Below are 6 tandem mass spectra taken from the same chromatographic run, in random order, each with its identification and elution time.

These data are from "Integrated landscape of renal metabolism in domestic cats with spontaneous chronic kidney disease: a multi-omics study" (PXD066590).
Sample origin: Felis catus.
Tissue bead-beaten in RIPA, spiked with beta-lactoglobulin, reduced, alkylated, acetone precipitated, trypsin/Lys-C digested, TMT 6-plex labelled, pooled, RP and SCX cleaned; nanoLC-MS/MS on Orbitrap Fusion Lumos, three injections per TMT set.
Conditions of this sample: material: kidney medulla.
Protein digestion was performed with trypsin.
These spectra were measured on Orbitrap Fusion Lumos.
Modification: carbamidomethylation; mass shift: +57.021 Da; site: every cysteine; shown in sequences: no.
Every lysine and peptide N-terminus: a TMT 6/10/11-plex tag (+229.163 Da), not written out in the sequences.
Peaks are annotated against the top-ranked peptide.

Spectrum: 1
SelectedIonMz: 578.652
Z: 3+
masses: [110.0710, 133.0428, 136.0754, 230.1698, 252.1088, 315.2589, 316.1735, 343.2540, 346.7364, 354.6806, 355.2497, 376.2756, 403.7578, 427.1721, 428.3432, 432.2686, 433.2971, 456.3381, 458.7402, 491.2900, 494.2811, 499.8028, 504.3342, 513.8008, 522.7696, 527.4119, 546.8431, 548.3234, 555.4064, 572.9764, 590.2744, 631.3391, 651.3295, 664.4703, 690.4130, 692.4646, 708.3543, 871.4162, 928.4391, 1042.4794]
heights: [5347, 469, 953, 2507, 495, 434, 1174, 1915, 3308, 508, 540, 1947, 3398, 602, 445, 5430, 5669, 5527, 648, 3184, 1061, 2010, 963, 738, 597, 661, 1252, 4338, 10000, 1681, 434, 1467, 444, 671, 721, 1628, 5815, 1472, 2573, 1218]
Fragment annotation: 376.2756 (y1 +K); 433.2971 (y2 +G); 548.3234 (y3 +D); 708.3543 (y4 +C); 354.6806 (y4++); 871.4162 (y5 +Y); 928.4391 (y6 +G); 1042.4794 (y7 +N); 590.2744 (y8++ +H); 343.2540 (b1 +L); 456.3381 (b2 +I); 555.4064 (b3 +V); 692.4646 (b4 +H); 346.7364 (b4++); 403.7578 (b5++ +N); 432.2686 (b6++ +G); 513.8008 (b7++ +Y); 651.3295 (b9++ +CD); 315.2589 (a1); 428.3432 (a2); 527.4119 (a3); 664.4703 (a4); 572.9764 (prec-NH3+++); 252.1088 (int HN); 110.0710 (Imm-H); 133.0428 (Imm-C(cam)); 136.0754 (Imm-Y); 230.1698 (cleaved tag)
Peptide: LIVHNGYCDGK, 99%
RT: 33.0 min

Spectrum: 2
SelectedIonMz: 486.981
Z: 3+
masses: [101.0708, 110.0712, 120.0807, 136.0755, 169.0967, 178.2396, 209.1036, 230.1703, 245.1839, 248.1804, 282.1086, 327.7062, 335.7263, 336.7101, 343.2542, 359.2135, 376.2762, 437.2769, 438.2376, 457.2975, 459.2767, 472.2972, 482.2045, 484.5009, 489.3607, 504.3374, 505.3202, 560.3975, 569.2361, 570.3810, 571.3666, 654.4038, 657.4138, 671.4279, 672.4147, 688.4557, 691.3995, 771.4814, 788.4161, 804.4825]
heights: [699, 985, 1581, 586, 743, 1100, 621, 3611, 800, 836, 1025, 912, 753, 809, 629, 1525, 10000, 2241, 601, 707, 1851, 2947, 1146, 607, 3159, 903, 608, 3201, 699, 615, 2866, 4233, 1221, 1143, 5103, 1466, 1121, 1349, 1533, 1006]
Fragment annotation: 376.2762 (y1 +K); 489.3607 (y2 +L); 245.1839 (y2++); 560.3975 (y3 +A); 688.4557 (y4 +Q); 343.2542 (b1 +L); 472.2972 (b2 +E); 571.3666 (b3 +V); 672.4147 (b4 +T); 771.4814 (b5 +V); 671.4279 (y4-NH3); 654.4038 (b4-H2O); 101.0708 (Imm-Q); 230.1703 (cleaved tag)
Peptide: LEVTVQALK, 99%
RT: 113.8 min

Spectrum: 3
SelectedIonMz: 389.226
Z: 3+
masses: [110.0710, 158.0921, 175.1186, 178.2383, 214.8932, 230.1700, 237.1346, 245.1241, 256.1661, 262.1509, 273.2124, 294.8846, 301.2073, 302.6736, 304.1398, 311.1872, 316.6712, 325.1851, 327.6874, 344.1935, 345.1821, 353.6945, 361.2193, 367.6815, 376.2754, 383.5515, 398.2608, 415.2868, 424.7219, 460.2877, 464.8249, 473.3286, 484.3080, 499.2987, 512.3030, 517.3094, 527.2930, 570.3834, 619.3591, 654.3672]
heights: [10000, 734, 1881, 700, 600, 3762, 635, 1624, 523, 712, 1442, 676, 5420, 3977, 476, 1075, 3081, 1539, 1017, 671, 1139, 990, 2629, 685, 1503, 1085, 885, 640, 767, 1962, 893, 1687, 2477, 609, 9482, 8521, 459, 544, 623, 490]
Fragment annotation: 175.1186 (y1 +R); 262.1509 (y2 +S); 361.2193 (y3 +V); 460.2877 (y4 +V); 517.3094 (y5 +G); 654.3672 (y6 +H); 327.6874 (y6++); 301.2073 (b1 +A); 398.2608 (b2 +P); 512.3030 (b3 +N); 325.1851 (b4++ +H); 353.6945 (b5++ +G); 158.0921 (y1-NH3); 245.1241 (y2-NH3); 344.1935 (y3-NH3); 499.2987 (y5-H2O); 424.7219 (y8-NH3++); 316.6712 (b4-NH3++); 345.1821 (b5-NH3++); 273.2124 (a1); 484.3080 (a3); 383.5515 (prec-NH3+++); 256.1661 (int GVV); 110.0710 (Imm-H); 230.1700 (cleaved tag)
Peptide: APNHGVVSR, 99%
RT: 15.7 min

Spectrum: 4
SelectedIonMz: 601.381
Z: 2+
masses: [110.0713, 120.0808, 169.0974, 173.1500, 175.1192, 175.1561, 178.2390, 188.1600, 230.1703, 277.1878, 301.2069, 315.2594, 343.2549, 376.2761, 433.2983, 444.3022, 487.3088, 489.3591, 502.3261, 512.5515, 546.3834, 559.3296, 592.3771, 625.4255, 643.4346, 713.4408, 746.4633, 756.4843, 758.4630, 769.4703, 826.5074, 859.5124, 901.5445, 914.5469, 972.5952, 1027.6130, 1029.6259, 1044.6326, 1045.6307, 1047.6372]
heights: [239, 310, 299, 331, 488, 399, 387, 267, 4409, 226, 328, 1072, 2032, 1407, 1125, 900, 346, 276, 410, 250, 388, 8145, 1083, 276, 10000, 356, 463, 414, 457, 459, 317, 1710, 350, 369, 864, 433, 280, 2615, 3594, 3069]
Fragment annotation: 376.2761 (y1 +K); 433.2983 (y2 +G); 546.3834 (y3 +L); 643.4346 (y4 +P); 758.4630 (y5 +D); 859.5124 (y6 +T); 343.2549 (b1 +L); 444.3022 (b2 +T); 559.3296 (b3 +D); 769.4703 (b5 +PL); 625.4255 (y4-H2O); 315.2594 (a1); 592.3771 (prec-H2O++); 230.1703 (cleaved tag)
Peptide: LTDPLGK, 99%
RT: 85.1 min

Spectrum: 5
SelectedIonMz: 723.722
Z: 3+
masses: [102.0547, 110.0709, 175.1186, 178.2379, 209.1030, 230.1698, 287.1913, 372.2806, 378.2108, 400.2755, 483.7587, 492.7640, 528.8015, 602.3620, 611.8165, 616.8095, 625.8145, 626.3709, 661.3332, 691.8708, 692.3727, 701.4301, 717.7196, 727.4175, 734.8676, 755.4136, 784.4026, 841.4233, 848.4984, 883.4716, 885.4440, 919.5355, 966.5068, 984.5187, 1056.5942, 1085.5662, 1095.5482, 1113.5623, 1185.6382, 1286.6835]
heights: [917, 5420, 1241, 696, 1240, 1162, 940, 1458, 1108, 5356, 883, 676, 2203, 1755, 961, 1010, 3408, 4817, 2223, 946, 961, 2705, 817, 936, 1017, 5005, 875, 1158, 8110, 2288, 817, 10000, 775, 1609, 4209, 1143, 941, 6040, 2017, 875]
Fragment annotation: 175.1186 (y1 +R); 602.3620 (y5); 701.4301 (y6 +V); 848.4984 (y7 +F); 919.5355 (y8 +A); 1056.5942 (y9 +H); 528.8015 (y9++); 1185.6382 (y10 +E); 1286.6835 (y11 +T); 885.4440 (y15++); 287.1913 (b1 +G); 400.2755 (b2 +L); 626.3709 (b4 +PE); 755.4136 (b5 +E); 883.4716 (b6 +Q); 984.5187 (b7 +T); 1113.5623 (b8 +E); 625.8145 (b9++ +H); 661.3332 (b10++ +A); 734.8676 (b11++ +F); 784.4026 (b12++ +V); 841.4233 (b13++ +N); 966.5068 (b7-H2O); 1095.5482 (b8-H2O); 616.8095 (b9-H2O++); 372.2806 (a2); 727.4175 (a5); 1085.5662 (a8); 717.7196 (prec-H2O+++); 209.1030 (int HA); 102.0547 (Imm-E); 110.0709 (Imm-H); 230.1698 (cleaved tag)
Peptide: GLPEEQTEHAFVNVLTR, 99%
RT: 111.0 min

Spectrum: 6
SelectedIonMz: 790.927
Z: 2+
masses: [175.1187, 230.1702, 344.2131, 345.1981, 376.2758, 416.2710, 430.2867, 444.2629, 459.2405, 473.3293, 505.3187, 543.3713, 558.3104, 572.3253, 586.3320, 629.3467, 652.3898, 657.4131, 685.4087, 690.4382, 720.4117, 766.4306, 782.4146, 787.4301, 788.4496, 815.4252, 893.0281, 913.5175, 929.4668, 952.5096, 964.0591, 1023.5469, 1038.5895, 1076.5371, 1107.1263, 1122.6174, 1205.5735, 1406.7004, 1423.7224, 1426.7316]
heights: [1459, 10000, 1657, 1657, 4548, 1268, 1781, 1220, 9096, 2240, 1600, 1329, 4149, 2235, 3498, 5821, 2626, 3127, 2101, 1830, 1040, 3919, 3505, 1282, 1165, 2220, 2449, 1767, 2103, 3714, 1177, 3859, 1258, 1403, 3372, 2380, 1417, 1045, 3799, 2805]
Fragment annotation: 376.2758 (y1 +K); 505.3187 (y2 +E); 652.3898 (y3 +F); 766.4306 (y4 +N); 952.5096 (y5 +W); 1023.5469 (y6 +A); 1122.6174 (y7 +V); 344.2131 (b1 +N); 459.2405 (b2 +D); 558.3104 (b3 +V); 629.3467 (b4 +A); 815.4252 (b5 +W); 929.4668 (b6 +N); 1076.5371 (b7 +F); 1205.5735 (b8 +E); 787.4301 (a5); 782.4146 (prec-NH3++); 230.1702 (cleaved tag)
Peptide: NDVAWNFEK, 99%
RT: 100.7 min